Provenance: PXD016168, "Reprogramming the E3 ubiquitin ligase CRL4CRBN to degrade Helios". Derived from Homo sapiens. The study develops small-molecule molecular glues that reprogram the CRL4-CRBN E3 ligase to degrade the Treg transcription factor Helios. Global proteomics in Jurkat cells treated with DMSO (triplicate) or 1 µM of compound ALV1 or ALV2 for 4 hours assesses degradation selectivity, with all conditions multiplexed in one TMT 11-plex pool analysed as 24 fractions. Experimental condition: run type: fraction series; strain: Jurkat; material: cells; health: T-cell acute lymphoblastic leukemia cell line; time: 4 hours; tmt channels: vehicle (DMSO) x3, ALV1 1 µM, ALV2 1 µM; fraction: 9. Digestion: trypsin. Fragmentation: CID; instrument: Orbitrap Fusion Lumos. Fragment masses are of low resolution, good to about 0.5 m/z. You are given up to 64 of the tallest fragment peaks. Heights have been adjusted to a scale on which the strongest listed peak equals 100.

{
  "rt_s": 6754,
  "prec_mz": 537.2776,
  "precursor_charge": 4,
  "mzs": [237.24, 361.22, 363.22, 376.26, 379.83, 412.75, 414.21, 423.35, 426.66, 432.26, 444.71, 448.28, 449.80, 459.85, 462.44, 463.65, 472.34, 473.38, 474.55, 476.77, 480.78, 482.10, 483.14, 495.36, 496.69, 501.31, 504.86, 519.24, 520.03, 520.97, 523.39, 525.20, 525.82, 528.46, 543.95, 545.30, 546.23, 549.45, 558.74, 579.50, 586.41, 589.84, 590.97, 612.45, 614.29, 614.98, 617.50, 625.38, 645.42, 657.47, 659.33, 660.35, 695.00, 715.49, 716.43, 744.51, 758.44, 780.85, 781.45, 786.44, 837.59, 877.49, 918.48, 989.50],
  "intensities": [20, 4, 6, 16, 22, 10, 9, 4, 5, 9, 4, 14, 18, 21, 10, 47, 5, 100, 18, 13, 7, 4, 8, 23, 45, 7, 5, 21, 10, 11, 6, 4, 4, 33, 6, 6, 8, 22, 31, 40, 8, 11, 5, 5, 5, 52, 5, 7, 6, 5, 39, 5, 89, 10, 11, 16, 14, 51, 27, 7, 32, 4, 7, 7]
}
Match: IEGDMIVC[Carbamidomethyl]AAYAHELPK[TMT6plex]
Estimated probability: 0.99
Theoretical neutral mass: 2145.0801 Da
Mass error: +0.5 ppm
Backbone bonds with an ion: 11 of 16
From protein: Large ribosomal subunit protein uL18 (RPL5, P46777)
Residues: 69-85
Neutral mass: 2145.081 Da
What each peak is:
y1: 376.26
y2: 473.38
y2++: 237.24
y3: 586.41
y4: 715.49
y6++: 462.44
y7++: 543.95
y8++: 579.50
y9++: 614.98
y10++: 695.00
y10+++: 463.65
y11++: 744.51
y11+++: 496.69
b5: 546.23
b6: 659.33
b7: 758.44
b7++: 379.83
b8: 918.48
b8++: 459.85
b9: 989.50
b9++: 495.36
b11++: 612.45
b13++: 716.43
b14++: 780.85
b15++: 837.59
y2 13C: 474.55
b6 13C: 660.35